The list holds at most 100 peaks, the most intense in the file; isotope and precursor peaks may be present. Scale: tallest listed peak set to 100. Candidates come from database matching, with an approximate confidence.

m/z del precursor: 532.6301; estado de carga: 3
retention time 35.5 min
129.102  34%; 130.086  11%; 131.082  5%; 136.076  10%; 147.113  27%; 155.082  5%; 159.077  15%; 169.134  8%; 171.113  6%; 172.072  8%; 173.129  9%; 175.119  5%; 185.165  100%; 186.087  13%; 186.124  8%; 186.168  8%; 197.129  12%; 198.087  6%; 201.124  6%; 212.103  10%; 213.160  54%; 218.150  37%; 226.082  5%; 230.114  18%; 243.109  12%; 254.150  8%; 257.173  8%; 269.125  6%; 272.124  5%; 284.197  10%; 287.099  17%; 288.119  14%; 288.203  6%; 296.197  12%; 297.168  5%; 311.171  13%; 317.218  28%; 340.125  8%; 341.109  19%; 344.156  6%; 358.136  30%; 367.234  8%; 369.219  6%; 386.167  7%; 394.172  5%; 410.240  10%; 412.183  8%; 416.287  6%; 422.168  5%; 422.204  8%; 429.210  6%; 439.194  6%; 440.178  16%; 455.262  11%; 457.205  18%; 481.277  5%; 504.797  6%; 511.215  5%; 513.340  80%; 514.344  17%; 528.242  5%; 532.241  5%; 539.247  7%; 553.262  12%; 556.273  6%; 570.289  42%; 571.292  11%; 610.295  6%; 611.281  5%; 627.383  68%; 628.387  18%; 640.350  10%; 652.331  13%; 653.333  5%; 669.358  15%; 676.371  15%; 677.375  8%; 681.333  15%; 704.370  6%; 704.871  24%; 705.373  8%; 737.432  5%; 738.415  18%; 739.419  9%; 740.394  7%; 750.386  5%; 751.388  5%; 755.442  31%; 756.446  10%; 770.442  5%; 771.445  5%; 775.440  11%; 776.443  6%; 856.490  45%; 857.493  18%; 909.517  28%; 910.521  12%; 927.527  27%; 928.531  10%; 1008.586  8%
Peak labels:
| m/z | ion |
|---|---|
| 147.113 | y1 |
| 218.150 | y2 |
| 317.218 | y3 |
| 416.287 | y4 |
| 513.340 | y5 |
| 257.173 | y5++ |
| 627.383 | y6 |
| 755.442 | y7 |
| 856.490 | y8 |
| 927.527 | y9 |
| 213.160 | b2 |
| 284.197 | b3 |
| 455.262 | b5 |
| 570.289 | b6 |
| 669.358 | b7 |
| 740.394 | b8 |
| 129.102 | y1-H2O |
| 130.086 | y1-NH3 |
| 201.124 | y2-NH3 |
| 738.415 | y7-NH3 |
| 909.517 | y9-H2O |
| 1008.586 | y10-H2O |
| 504.797 | y10-H2O++ |
| 553.262 | b6-NH3 |
| 652.331 | b7-NH3 |
| 185.165 | a2 |
| 169.134 | internal PV-CO |
| 171.113 | internal VA |
| 172.072 | internal NG |
| 186.087 | internal AN |
| 197.129 | internal PV |
| 212.103 | internal NP |
| 230.114 | internal TQ |
| 243.109 | internal QN |
| 272.124 | internal GDV |
| 287.099 | internal NGD |
| 296.197 | internal PVV |
| 311.171 | internal NPV |
| 344.156 | internal TQN |
| 358.136 | internal ANGD |
| 367.234 | internal PVVA |
| 386.167 | internal NGDV |
| 410.240 | internal NPVV |
| 186.168 | a2 M+1 |
| 514.344 | y5 M+1 |
| 571.292 | b6 M+1 |
| 628.387 | y6 M+1 |
| 653.333 | b7-NH3 M+1 |
| 739.419 | y7-NH3 M+1 |
| 756.446 | y7 M+1 |
| 857.493 | y8 M+1 |
| 910.521 | y9-H2O M+1 |
| 928.531 | y9 M+1 |
Suggested sequence: IVANGDVATQNPVVAK
ID confidence: 0.99
Runners-up: -
Calculated monoisotopic mass: 1594.8679 Da; Explained intensity: 73%; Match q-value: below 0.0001; Taxon: Sulfurospirillum multivorans

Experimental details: Organisms in this study: Sulfurospirillum multivorans and Sulfurospirillum cavolei NBRC 109482. Conditions of this sample: material: cells; extract: crude extract, short SDS gel cleanup. Proteolytic enzyme: trypsin. Which instrument and fragmentation? Orbitrap Fusion and HCD.